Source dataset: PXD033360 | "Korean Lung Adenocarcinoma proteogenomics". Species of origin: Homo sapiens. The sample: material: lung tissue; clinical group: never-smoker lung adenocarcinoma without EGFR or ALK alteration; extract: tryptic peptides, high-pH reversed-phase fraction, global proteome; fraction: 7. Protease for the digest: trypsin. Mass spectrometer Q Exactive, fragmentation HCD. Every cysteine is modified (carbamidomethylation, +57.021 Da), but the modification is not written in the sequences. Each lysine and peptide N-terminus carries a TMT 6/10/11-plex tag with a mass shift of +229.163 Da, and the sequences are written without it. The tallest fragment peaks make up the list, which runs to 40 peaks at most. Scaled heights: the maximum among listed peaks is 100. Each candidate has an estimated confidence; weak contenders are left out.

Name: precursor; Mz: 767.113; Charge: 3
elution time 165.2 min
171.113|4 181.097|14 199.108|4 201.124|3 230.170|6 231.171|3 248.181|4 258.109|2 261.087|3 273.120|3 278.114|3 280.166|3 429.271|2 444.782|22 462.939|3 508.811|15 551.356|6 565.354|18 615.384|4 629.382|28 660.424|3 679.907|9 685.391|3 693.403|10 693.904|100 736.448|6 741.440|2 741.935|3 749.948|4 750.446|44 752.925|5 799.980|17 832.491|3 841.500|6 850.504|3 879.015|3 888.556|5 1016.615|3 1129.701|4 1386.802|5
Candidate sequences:
* SKVDQIQEIVTGNPTVI [0.99]
PTMs: only the fixed ones | Chemical formula: C96[13C]8H177N23[15N]2O32 | Calculated mass: 2298.3201 Da | Intensity explained: 83% | Species: Homo sapiens | Precursor neutral mass: 2298.317 Da | Peptide ends: one end was not made by the enzyme | Stretches of unproven order: S1-D4, P14-T15, V16-I17
What each peak is:
171.113|4(int PT-CO) 181.097|14(int PT-H2O) 199.108|4(int PT) 201.124|3(int VT) 230.170|6(whole tag) 231.171|3(y2) 248.181|4(unknown) 258.109|2(int QE) 261.087|3(unknown) 273.120|3(int TGN) 278.114|3(unknown) 280.166|3(unknown) 429.271|2(y4) 444.782|22(b4++) 462.939|3(unknown) 508.811|15(b5++) 551.356|6(unknown) 565.354|18(b6++) 615.384|4(unknown) 629.382|28(b7++) 660.424|3(unknown) 679.907|9(unknown) 685.391|3(b8-NH3++) 693.403|10(unknown) 693.904|100(b8++) 736.448|6(unknown) 741.440|2(b9-H2O++) 741.935|3(b9-NH3++) 749.948|4(unknown) 750.446|44(b9++) 752.925|5(unknown) 799.980|17(b10++) 832.491|3(unknown) 841.500|6(b11-H2O++) 850.504|3(b11++) 879.015|3(b12++) 888.556|5(b4) 1016.615|3(b5) 1129.701|4(b6) 1386.802|5(b8)